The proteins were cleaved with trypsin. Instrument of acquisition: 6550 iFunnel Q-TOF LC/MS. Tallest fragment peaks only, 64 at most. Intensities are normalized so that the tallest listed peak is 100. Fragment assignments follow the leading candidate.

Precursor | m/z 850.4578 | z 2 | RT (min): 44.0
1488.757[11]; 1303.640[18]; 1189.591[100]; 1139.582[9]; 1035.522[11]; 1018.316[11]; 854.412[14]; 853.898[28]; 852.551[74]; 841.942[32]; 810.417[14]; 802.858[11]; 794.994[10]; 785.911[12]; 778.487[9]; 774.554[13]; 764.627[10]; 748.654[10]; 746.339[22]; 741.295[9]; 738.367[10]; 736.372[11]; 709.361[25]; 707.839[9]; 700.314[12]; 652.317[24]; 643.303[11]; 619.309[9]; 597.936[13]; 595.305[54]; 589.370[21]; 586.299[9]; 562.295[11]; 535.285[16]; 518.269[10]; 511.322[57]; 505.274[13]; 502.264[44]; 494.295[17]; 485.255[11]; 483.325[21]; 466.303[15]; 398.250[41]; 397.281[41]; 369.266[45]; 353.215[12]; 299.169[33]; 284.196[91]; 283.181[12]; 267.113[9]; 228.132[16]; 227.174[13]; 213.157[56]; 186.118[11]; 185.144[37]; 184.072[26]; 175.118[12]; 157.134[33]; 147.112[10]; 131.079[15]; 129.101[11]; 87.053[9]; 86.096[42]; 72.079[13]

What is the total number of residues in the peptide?
Residues: 17.

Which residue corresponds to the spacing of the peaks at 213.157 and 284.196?
A difference of 71.039 is observed; it matches alanine (A), residue mass 71.037.

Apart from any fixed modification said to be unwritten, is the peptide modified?
Nope.

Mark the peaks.
y1 +K at 147.112 | y4 +PNF at 505.274 | y5 +G at 562.295 | y6 +F at 709.361 | y7 +T at 810.417 | y10 +PGA at 1035.522 | y10 2+ at 518.269 | y12 +PG at 1189.591 | y12 2+ at 595.305 | y13 +N at 1303.640 | y13 2+ at 652.317 | b2 +VI at 213.157 | b3 +A at 284.196 | b4 +L at 397.281 | b5 +N at 511.322 | y1-H2O at 129.101 | y12-H2O 2+ at 586.299 | b5-NH3 at 494.295 | a5 at 483.325 | precursor-NH3 2+ at 841.942 | int. LN at 228.132 | int. ALN at 299.169 | immonium V at 72.079 | immonium L/I at 86.096

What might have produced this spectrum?
VIALNPGPGATFGPNFK (prob. 99%)

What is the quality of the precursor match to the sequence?
Taking 850.4619 as the calculated m/z, the error equals -4.9 ppm.

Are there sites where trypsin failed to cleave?
None.